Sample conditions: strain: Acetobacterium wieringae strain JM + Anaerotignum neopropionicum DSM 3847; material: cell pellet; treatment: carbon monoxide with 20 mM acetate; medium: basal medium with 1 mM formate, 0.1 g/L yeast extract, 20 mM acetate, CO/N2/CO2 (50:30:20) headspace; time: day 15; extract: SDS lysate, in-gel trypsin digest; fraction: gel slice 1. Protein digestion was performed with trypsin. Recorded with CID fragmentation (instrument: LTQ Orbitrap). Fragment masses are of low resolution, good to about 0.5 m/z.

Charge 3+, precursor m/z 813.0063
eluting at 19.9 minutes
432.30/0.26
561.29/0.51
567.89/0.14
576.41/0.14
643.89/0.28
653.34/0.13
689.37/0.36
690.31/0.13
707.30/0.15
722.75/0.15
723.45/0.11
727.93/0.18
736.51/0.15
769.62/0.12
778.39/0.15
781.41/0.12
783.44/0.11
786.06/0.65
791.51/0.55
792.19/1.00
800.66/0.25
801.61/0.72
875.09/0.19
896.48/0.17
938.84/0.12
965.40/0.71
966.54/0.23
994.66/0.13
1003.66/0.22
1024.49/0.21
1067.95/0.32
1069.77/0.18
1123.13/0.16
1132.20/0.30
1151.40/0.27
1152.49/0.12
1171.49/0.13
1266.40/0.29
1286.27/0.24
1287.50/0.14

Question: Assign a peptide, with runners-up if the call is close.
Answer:
1. IGETHDGVSQM(+15.99)DWM(+15.99)EQEQER - secure

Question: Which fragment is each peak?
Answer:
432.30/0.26 y3
561.29/0.51 y4
567.89/0.14 none
576.41/0.14 y8++
643.89/0.28 b12++
653.34/0.13 b6
689.37/0.36 y5
690.31/0.13 y5 M+1
707.30/0.15 y10++
722.75/0.15 none
723.45/0.11 none
727.93/0.18 b13-H2O++
736.51/0.15 none
769.62/0.12 none
778.39/0.15 none
781.41/0.12 a8
783.44/0.11 none
786.06/0.65 none
791.51/0.55 b8-H2O
792.19/1.00 none
800.66/0.25 none
801.61/0.72 b14-H2O++
875.09/0.19 b15++
896.48/0.17 b9
938.84/0.12 b16++
965.40/0.71 y7
966.54/0.23 y7 M+1
994.66/0.13 b17-H2O++
1003.66/0.22 b17++
1024.49/0.21 b10
1067.95/0.32 none
1069.77/0.18 y17++
1123.13/0.16 b19-H2O++
1132.20/0.30 b19++
1151.40/0.27 y8
1152.49/0.12 y8 M+1
1171.49/0.13 b11
1266.40/0.29 y9
1286.27/0.24 none
1287.50/0.14 none

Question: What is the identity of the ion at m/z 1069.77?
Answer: The peak at m/z 1069.77 comes from y17++, that is, the last 17 residues (THDGVSQMDWMEQEQER), charge 2+.

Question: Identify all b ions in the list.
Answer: b6, b9, b10, b11, b12, b15, b16, b17 and b19.

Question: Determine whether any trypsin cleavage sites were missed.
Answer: It has none.